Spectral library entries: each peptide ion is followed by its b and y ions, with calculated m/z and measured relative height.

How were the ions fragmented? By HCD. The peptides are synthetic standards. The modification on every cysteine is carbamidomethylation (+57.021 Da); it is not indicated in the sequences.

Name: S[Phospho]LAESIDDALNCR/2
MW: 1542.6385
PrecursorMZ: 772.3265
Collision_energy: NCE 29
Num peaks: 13
175.119 240 y1
281.090 250 b2
335.150 100 y2
352.127 400 b3
449.193 310 y3
562.277 160 y4
633.314 270 y5
748.341 270 y6
863.368 949 y7
976.452 420 y8
1063.484 999 y9
1192.526 809 y10
1263.563 110 y11

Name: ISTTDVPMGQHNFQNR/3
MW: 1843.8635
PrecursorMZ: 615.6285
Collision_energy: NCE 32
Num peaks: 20
175.119 40 y1
201.123 90 b2
289.162 20 y2
408.199 30 y6++
417.220 30 y3
500.739 70 y8++
564.289 50 y4
566.259 110 y9++
614.786 999 y10++
664.320 210 y11++
678.332 90 y5
721.833 90 y12++
772.357 80 y13++
815.391 100 y6
822.881 70 y14++
866.397 80 y15++
943.449 20 y7
1000.471 100 y8
1131.511 40 y9
1228.564 330 y10

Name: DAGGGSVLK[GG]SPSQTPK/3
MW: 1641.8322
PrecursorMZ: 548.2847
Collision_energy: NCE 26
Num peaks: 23
187.071 370 b2
244.093 60 b3
244.166 80 y2
301.114 30 b4
329.182 150 y6++
345.213 40 y3
372.698 60 y7++
445.168 20 b6
450.233 30 b9++
493.767 140 y8++
544.236 60 b7
550.309 130 y9++
560.304 60 y5
599.843 50 y10++
643.359 40 y11++
657.357 549 y6
671.870 110 y12++
700.381 160 y13++
728.891 999 y14++
744.389 519 y7
899.458 20 b9
986.527 150 y8
1099.611 70 y9

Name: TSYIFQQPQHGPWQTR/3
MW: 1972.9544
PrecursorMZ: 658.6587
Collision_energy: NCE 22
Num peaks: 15
189.087 160 b2
352.150 170 b3
465.234 100 b4
553.778 160 y9++
612.303 20 b5
617.807 80 y10++
681.837 170 y11++
740.361 10 b6
744.379 10 y6
755.371 999 y12++
811.913 579 y13++
868.420 30 b7
893.445 619 y14++
936.961 90 y15++
1106.549 20 y9

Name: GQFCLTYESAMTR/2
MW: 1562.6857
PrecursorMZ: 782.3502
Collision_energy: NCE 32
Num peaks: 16
175.119 150 y1
186.087 569 b2
276.167 60 y2
333.156 150 b3
407.207 50 y3
478.244 50 y4
493.186 20 b4
565.276 240 y5
606.270 20 b5
616.276 20 y10++
694.319 270 y6
857.382 490 y7
958.430 999 y8
1071.514 460 y9
1231.545 330 y10
1378.613 170 y11

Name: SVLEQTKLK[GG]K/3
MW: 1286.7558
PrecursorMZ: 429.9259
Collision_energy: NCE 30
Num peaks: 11
147.113 170 y1
187.108 230 b2
389.251 120 y2
494.793 230 y7++
502.335 120 y3
551.335 999 y8++
600.869 40 y9++
630.430 100 y4
731.477 160 y5
859.536 150 y6
988.579 40 y7

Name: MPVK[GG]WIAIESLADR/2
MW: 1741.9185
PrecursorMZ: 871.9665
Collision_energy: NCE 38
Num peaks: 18
175.119 410 y1
229.101 140 b2
290.146 50 y2
328.169 280 b3
361.183 50 y3
474.267 40 y4
561.299 270 y5
570.307 200 b4
690.342 210 y6
756.386 50 b5
803.426 220 y7
869.470 40 b6
874.463 829 y8
940.507 20 b7
987.547 749 y9
1173.626 999 y10
1415.764 330 y11
1514.833 130 y12

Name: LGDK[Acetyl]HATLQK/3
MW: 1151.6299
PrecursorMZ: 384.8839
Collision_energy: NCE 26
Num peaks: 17
147.113 120 y1
171.113 30 b2
275.171 50 y2
286.140 30 b3
297.156 50 b5++
332.674 10 b6++
349.203 40 y6++
383.198 40 b7++
388.255 40 y3
434.256 230 y7++
489.303 80 y4
491.769 100 y8++
520.280 999 y9++
560.340 140 y5
697.399 120 y6
765.389 100 b7
878.473 10 b8